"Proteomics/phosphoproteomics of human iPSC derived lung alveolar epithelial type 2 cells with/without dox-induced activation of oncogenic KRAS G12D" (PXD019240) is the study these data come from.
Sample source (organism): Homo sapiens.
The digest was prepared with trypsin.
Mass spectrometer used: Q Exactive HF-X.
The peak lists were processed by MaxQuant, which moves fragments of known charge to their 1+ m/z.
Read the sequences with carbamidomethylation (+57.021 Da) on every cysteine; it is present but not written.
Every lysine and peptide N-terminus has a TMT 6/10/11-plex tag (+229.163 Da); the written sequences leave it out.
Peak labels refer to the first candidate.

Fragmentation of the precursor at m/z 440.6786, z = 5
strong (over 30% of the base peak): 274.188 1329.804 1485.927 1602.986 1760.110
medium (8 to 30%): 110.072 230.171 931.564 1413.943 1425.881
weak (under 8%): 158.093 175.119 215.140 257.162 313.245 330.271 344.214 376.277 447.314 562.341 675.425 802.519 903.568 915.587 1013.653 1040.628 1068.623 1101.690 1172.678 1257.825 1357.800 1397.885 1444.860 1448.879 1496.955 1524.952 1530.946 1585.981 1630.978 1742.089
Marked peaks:
mz,ion
376.277,y1 +K
447.314,y2 +A
562.341,y3 +D
675.425,y4 +I
344.214,b1 +N
802.519,b3 +TK
931.564,b4 +E
1068.623,b5 +H
1425.881,b6 +K
1524.952,b7 +V
903.568,a4
1040.628,a5
1397.885,a6
1496.955,a7
110.072,imm. H
230.171,cleaved tag
Top hit: NTKEHKVIDAK
Confidence in the match: 0.99
PTMs: only the fixed ones; Formula: C87[13C]16H175N21[15N]4O26; Share of listed intensity explained: 27%; Bonds covered: 9 of 10; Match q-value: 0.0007; Source protein: Transcriptional regulator ATRX (ATRX, P46100); Taxon: Homo sapiens; Neutral mass: 2198.357 Da; Order not shown by the fragments: T2-K3